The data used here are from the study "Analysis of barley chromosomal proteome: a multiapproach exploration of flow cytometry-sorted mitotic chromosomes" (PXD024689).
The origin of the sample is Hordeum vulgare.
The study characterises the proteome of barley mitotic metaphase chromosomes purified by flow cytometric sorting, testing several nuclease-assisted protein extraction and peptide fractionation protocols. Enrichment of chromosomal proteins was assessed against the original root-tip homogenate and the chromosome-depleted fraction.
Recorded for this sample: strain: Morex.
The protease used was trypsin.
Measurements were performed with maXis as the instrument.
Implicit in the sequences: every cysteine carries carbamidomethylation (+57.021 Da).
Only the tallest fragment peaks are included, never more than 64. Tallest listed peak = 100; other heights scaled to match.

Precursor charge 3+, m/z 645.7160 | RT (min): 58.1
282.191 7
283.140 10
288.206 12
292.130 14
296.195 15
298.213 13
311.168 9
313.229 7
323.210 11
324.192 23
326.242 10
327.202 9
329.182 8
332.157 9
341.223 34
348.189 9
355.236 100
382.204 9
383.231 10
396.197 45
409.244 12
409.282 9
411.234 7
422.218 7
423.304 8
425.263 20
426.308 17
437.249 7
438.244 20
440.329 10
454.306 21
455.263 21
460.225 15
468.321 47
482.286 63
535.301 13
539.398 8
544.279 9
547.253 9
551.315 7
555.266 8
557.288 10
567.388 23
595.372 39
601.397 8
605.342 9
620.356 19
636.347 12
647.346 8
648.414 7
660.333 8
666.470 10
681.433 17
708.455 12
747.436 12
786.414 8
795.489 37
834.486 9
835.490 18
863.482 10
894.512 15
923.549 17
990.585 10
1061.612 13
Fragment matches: 288.21 -> y2 +LR | 425.26 -> y3 +H | 482.29 -> y4 +G | 595.37 -> y5 +L | 708.46 -> y6 +L | 795.49 -> y7 +S | 923.55 -> y8 +Q | 355.24 -> b3 +LLQ | 468.32 -> b4 +L | 567.39 -> b5 +V | 681.43 -> b6 +N | 535.30 -> y9-NH3^2+ | 440.33 -> a4 | 539.40 -> a5 | 283.14 -> int(NPA) | 327.20 -> int(LVN) | 329.18 -> int(QSL) | 341.22 -> int(QLV) | 454.31 -> int(LQLV) | 455.26 -> int(QLVN) | 460.23 -> int(PAYQ) | 547.25 -> int(PAYQS)
Interpretation: LLQLVNPAYQSLLGHLR (99%)
Modified residues: none
Chemical formula: C89H147N25O23
Calculated mass: 1934.1102 Da
Precursor error: +8.3 ppm
Explained intensity: 53%
Cleavages seen: 11 of 16
Source protein: Protein ROOT HAIR DEFECTIVE 3 homolog (LOC123443749, A0A8I6XYU0)
Protein positions: 360-376
Taxon: Hordeum vulgare
Neutral mass: 1934.126 Da